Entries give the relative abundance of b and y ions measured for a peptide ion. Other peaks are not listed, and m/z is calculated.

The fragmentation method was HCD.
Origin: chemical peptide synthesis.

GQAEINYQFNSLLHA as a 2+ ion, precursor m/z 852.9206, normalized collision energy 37
1206.5902 | 10 y10
1092.5472 | 12 y9
929.4839 | 8 y8
801.4254 | 16 y7
654.3569 | 16 y6
540.3140 | 11 y5
386.1670 | 13 b4
340.1979 | 22 y3
257.1244 | 55 b3
227.1139 | 86 y2
186.0873 | 100 b2

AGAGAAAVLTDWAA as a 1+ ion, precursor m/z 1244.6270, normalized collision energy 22
1155.5793 | 100 b13
1084.5422 | 15 b12
898.4629 | 10 b11
783.4359 | 5 b10
682.3882 | 6 b9
569.3042 | 9 b8
470.2358 | 3 b7

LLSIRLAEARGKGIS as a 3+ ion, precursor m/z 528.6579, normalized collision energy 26
896.5564 | 23 b8
888.4897 | 1 y9
817.4526 | 1 y8
739.9619 | 20 b14^2
735.9412 | 28 y14^2
688.4100 | 1 y7
683.4199 | 24 b13^2
679.3992 | 100 y13^2
654.9092 | 8 b12^2
635.8831 | 6 y12^2
579.3411 | 1 y11^2
562.3510 | 2 b10^2
501.2906 | 3 y10^2
348.7420 | 1 b6^2
344.7086 | 87 y7^2
314.2074 | 2 b3
227.1754 | 22 b2
219.1339 | 2 y2
106.0499 | 10 y1

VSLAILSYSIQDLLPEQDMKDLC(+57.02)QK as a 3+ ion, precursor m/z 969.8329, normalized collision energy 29
1732.8245 | 9 y14
1504.7134 | 20 y12
1404.7115 | 7 y24^2
1391.6294 | 100 y11
1304.6534 | 15 y22^2
1269.1349 | 24 y21^2
1212.5929 | 76 y20^2
1156.0509 | 100 y19^2
1112.5349 | 61 y18^2
1037.4755 | 8 y8
1031.0032 | 54 y17^2
987.4872 | 32 y16^2
930.9451 | 19 y15^2
922.4485 | 20 y7
866.9158 | 13 y14^2
809.4024 | 8 y13^2
791.4080 | 10 y6
752.8604 | 13 y12^2
696.3183 | 62 y11^2
663.3130 | 14 y5
597.3970 | 11 b6
548.2861 | 14 y4
484.3130 | 50 b5
435.2020 | 19 y3
371.2289 | 80 b4
300.1918 | 33 b3
275.1714 | 6 y2
187.1077 | 14 b2
147.1128 | 6 y1

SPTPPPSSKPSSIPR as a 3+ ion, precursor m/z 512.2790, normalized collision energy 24
1152.6372 | 1 y11
1055.5844 | 2 y10
879.4570 | 1 b9
871.4996 | 1 y8
784.4676 | 1 y7
751.3621 | 1 b8
724.3988 | 1 y14^2
680.8590 | 1 b14^2
675.8724 | 30 y13^2
664.3301 | 1 b7
656.3726 | 9 y6
625.3486 | 100 y12^2
576.8222 | 44 y11^2
559.3198 | 1 y5
532.2745 | 1 b11^2
528.2958 | 10 y10^2
488.7585 | 1 b10^2
480.2453 | 1 b5
479.7694 | 1 y9^2
472.2878 | 1 y4
440.2322 | 1 b9^2
392.7374 | 1 y7^2
383.1925 | 1 b4
328.6899 | 8 y6^2
286.1397 | 10 b3
272.1717 | 1 y2
185.0921 | 11 b2
175.1190 | 1 y1

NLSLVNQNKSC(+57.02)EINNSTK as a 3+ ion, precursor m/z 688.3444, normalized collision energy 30
1052.4677 | 22 y9
965.4357 | 11 y8
918.4495 | 100 y16^2
874.9334 | 30 y15^2
818.3914 | 26 y14^2
805.4050 | 12 y7
768.8572 | 35 y13^2
563.2784 | 15 y5
315.1663 | 14 b3
248.1605 | 6 y2
228.1343 | 44 b2
147.1128 | 14 y1

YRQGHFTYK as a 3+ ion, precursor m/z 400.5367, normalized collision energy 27
890.4268 | 5 b7
789.3791 | 6 b6
752.3726 | 1 y6
695.3511 | 2 y5
642.3107 | 46 b5
558.2922 | 62 y4
527.2487 | 29 b8^2
505.2518 | 35 b4
448.2303 | 4 b3
445.7170 | 100 b7^2
440.7192 | 2 y7^2
411.2238 | 38 y3
395.1932 | 84 b6^2
376.6899 | 3 y6^2
348.1792 | 12 y5^2
321.6590 | 82 b5^2
320.1717 | 6 b2
310.1761 | 33 y2
279.6497 | 5 y4^2
253.1295 | 1 b4^2
224.6188 | 2 b3^2
147.1128 | 43 y1

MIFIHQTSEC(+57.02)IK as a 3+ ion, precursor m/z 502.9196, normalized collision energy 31
1115.5514 | 3 y9
1002.4673 | 23 y8
865.4084 | 29 y7
737.3498 | 27 y6
688.3556 | 35 y11^2
636.3021 | 13 y5
631.8135 | 57 y10^2
558.2793 | 17 y9^2
549.2701 | 6 y4
501.7373 | 100 y8^2
420.2275 | 7 y3
392.2002 | 2 b3
260.1969 | 5 y2
245.1318 | 14 b2
147.1128 | 10 y1